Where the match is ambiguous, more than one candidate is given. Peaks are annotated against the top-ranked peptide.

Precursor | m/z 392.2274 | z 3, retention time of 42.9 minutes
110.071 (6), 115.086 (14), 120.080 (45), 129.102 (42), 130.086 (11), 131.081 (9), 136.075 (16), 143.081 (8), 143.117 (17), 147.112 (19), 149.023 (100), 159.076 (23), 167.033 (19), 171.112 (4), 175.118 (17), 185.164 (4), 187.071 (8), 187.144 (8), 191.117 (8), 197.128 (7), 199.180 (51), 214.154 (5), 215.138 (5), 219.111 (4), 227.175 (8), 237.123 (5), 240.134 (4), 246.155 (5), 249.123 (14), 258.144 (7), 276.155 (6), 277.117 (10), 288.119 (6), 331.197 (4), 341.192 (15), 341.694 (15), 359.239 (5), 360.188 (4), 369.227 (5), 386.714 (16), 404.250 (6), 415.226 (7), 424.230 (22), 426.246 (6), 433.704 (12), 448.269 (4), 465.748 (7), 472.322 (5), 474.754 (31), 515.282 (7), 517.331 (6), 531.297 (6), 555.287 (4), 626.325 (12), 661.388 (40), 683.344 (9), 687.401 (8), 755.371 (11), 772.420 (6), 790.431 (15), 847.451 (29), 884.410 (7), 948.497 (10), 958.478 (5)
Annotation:
147.11: y1 +K
276.16: y2 +E
404.25: y3 +K
517.33: y4 +L
661.39: y6 +GS
331.20: y6^2
790.43: y7 +E
847.45: y8 +G
424.23: y8^2
948.50: y9 +T
474.75: y9^2
531.30: y10^2 +I
227.18: b2 +II
129.10: y1-H2O
130.09: y1-NH3
258.14: y2-H2O
772.42: y7-H2O
386.71: y7-H2O^2
415.23: y8-H2O^2
465.75: y9-H2O^2
199.18: a2
288.12: internal TGE
Candidate peptides:
1. IITGEGSLKEK (99%)
Mods: none | Precursor mass error: -0.1 ppm | Share of listed intensity explained: 42% | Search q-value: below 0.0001 | Neutral mass: 1173.660 Da
Another precursor seems to contribute: AAFEEAEHAAK, charge 3, m/z 391.86; its peaks: b2 143.08, y4 426.25, y5 555.29, y6 626.33, y7 755.37, y8 884.41

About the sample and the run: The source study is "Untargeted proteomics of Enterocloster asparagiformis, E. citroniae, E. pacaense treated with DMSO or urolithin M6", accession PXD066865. The proteins underwent trypsin digestion. Run on Orbitrap Fusion.